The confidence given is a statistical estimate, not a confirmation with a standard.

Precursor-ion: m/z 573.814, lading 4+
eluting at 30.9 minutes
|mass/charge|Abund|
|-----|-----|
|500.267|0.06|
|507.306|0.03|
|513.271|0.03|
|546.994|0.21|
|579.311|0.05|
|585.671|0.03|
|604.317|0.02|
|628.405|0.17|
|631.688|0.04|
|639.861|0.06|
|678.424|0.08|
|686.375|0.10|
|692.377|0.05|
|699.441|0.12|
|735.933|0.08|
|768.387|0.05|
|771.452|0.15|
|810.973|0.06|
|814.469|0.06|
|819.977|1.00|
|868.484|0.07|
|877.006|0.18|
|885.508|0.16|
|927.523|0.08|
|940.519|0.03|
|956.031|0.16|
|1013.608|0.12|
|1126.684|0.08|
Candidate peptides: {"AFYGTNPADTKLKADAPGLITK": "99%"}
PTMs: none; Formula: C104H166N26O32; Monoisotopic mass: 2291.2161 Da; Backbone bonds with an ion: 13 of 21; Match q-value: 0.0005; Measured neutral mass: 2291.227 Da
Peak annotations:
| m/z | ion |
|---|---|
| 507.306 | y10(2+) |
| 513.271 | internal PADTK |
| 546.994 | y16(3+) |
| 628.405 | y6 |
| 678.424 | y13(2+) |
| 699.441 | y7 |
| 735.933 | y14(2+) |
| 771.452 | y15(2+) |
| 810.973 | y16-H2O(2+) |
| 814.469 | y8 |
| 819.977 | y16(2+) |
| 868.484 | y9-NH3 |
| 877.006 | y17(2+) |
| 885.508 | y9 |
| 927.523 | y18(2+) |
| 956.031 | y19(2+) |
| 1013.608 | y10 |
| 1126.684 | y11 |

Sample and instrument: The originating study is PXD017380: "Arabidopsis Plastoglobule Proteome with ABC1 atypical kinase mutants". The sample was prepared from Arabidopsis thaliana. Sample conditions: strain: Col-0; time: 2.5 weeks growth; medium: soil, 16 hour photoperiod. The proteins underwent trypsin digestion. The data come from Q Exactive.